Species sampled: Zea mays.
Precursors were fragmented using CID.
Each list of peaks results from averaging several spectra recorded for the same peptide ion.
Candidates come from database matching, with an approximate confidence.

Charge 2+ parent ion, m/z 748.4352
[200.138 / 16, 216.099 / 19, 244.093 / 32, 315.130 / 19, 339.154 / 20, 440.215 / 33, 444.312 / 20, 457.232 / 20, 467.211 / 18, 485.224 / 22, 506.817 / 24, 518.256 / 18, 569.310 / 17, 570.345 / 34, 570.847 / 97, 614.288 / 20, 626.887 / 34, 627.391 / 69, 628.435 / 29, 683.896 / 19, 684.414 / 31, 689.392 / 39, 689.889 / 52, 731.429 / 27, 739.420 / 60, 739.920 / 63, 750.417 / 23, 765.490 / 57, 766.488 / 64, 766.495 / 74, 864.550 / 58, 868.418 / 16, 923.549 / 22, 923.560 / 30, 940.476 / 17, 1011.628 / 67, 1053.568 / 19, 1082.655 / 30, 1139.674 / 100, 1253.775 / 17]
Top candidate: ENIGAFVHALLLAK
Confidence: confident
PTMs: none | Elemental formula: C70H114N18O18 | Theoretical neutral mass: 1494.8558 Da | Stretches of unproven order: A9-L10, L11-K14
Peaks accounted for: 444.312 y4 | 628.435 y6 | 765.490 y7 | 864.550 y8 | 1011.628 y9 | 1082.655 y10 | 1139.674 y11 | 570.345 y11²⁺ | 626.887 y12²⁺ | 683.896 y13²⁺ | 244.093 b2 | 485.224 b5 | 868.418 b8 | 200.138 y2-H2O | 339.154 b3-H2O | 467.211 b5-H2O | 614.288 b6-H2O | 518.256 b10-NH3²⁺ | 216.099 a2 | 457.232 a5 | 739.420 precursor-H2O²⁺ | 739.920 precursor-NH3²⁺